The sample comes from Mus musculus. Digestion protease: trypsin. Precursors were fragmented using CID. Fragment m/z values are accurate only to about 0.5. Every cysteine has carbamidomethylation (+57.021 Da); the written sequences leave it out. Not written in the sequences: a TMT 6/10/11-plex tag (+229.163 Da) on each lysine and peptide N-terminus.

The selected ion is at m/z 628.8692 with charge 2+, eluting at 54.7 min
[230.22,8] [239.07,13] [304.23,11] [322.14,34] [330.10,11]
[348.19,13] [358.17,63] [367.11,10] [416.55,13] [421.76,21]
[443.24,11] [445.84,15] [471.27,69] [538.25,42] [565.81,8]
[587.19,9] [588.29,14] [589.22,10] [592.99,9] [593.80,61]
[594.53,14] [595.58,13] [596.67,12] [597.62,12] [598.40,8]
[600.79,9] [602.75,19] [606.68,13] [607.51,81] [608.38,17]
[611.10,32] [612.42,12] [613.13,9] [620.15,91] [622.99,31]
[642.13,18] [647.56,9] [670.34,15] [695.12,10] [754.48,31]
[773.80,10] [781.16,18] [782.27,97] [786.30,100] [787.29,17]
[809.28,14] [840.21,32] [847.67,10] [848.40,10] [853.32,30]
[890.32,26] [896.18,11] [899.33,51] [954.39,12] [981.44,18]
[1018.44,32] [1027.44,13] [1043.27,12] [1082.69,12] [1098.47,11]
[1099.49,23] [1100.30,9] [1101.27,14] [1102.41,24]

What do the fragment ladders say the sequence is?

The precursor ion at m/z 628.8692 carries charge 2+, so its neutral mass is 1255.724 Da.

b ladder (N-terminus first), start = proton (1.007):
b1 358.17: +357.16 = Q with the terminal +229.16
b2 471.27: +113.10 = L/I
b4 754.48: +283.21 = a gap (could be P + W, in either order)
b5 853.32: +98.84 = V
b6 981.44: +128.12 = Q
b7 1082.69: +101.25 = T
Step from the final b ion to the whole peptide (MH+ - H2O): 156.03 = R

So far the sequence reads QL{283.21}VQTR, with masses in place of the unread parts. Leu and Ile weigh the same, so both are written L.

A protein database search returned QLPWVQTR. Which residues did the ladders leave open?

283.21: PW, 283.132 by calculation
Total: 1255.724 Da calculated, 1255.724 Da from the precursor.

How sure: firm
Peak labels: 330.10 a(1), 358.17 b(1), 443.24 a(2), 471.27 b(2), 620.15 p-H2O++, 754.48 b(4), 786.30 y(6), 787.29 y(6) isotope, 853.32 b(5), 899.33 y(7), 981.44 b(6), 1082.69 b(7)